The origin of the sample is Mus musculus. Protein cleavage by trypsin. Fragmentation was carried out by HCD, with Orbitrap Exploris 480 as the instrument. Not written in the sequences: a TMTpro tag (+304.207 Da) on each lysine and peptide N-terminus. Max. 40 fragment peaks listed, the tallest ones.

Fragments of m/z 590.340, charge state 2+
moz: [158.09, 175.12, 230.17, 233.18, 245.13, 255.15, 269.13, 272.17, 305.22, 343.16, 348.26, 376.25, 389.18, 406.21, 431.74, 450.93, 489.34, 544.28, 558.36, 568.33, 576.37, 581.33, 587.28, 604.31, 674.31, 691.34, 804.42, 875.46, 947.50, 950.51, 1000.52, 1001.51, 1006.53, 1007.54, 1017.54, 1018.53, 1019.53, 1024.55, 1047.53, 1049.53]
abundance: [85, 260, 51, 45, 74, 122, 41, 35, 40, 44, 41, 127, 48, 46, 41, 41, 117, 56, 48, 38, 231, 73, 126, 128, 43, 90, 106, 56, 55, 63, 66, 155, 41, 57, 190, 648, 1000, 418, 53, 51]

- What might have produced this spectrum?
  ALSPTGSSR (confident, 99%)

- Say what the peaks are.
  y(1) (175.12), y(4) (406.21), y(6) (604.31), y(7) (691.34), y(8) (804.42), b(1) (376.25), b(2) (489.34), b(3) (576.37), y(1)-NH3 (158.09), y(2)-NH3 (245.13), y(4)-NH3 (389.18), y(6)-NH3 (587.28), y(7)-NH3 (674.31), b(3)-H2O (558.36), a(1) (348.26), parent-H2O++ (581.33), internal SPTG (343.16), intact tag (305.22)

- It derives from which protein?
  Protein unc-13 homolog A (Unc13a, Q4KUS2), residues 253 to 261.